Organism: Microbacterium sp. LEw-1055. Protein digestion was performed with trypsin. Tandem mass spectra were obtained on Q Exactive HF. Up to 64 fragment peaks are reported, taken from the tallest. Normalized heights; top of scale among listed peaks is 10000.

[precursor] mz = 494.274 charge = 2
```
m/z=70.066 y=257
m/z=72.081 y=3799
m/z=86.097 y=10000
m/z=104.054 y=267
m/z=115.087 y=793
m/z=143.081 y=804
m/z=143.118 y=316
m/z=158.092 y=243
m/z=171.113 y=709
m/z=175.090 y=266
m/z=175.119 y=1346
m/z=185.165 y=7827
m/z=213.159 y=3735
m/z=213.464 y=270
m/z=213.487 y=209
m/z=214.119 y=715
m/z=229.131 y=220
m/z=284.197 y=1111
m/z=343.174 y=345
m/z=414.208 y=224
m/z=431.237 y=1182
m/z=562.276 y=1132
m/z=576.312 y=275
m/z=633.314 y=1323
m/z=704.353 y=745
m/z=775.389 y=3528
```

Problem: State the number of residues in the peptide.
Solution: Residues: 10.

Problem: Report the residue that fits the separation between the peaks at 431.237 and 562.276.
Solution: A gap of 131.039 fits methionine (M), residue mass 131.040.

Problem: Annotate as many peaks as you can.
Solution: 175.119 (y1 +R), 431.237 (y4 +ANA), 562.276 (y5 +M), 633.314 (y6 +A), 704.353 (y7 +A), 775.389 (y8 +A), 213.159 (b2 +LV), 284.197 (b3 +A), 158.092 (y1-17), 229.131 (y2-17), 343.174 (y3-17), 414.208 (y4-17), 185.165 (a2), 115.087 (int. AA-28), 143.081 (int. AA), 143.118 (int. VA-28), 171.113 (int. VA), 214.119 (int. AAA), 72.081 (V immonium), 86.097 (L/I immonium), 104.054 (M immonium)

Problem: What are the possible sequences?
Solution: LVAAAMANAR
Reliability: very high, 99%